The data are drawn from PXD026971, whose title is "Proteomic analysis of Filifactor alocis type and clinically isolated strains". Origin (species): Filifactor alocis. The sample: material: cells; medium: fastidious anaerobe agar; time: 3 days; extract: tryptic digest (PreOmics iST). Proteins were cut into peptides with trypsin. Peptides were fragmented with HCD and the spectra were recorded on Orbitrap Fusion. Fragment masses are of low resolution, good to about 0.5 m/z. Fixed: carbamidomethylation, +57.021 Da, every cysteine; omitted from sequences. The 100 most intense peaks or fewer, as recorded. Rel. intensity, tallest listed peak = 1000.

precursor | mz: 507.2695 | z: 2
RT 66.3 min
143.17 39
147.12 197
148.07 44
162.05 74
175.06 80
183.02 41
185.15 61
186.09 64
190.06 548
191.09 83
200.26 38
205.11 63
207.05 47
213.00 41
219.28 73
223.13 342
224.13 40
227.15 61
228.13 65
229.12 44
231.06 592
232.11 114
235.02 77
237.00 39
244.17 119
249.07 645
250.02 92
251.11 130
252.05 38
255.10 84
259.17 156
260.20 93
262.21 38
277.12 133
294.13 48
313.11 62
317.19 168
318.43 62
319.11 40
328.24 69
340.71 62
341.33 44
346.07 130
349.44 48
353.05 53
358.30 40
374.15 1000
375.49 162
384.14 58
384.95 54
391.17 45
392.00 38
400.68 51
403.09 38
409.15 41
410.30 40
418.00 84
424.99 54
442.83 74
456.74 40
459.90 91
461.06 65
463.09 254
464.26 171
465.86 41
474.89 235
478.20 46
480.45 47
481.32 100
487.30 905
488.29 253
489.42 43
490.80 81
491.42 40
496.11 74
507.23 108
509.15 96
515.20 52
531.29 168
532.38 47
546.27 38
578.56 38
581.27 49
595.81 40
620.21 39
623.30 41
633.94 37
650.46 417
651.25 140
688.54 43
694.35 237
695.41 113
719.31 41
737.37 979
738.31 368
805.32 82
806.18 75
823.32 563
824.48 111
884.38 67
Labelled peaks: {"147.12": "y1", "244.17": "y5^2", "249.07": "a2", "259.17": "b2-18", "260.20": "y2", "277.12": "b2", "317.19": "y3", "346.07": "b3-18", "374.15": "y4", "487.30": "y5", "488.29": "y5 M+1", "650.46": "y6", "737.37": "y7", "738.31": "y7 M+1", "884.38": "y8"}
Candidates:
1) EFSYLGGLK - very strong, 99%
Molecular formula: C48H72N10O14
Mass error: +1.5 ppm
Measured neutral mass: 1012.524 Da
Order not fixed by the main ion series: none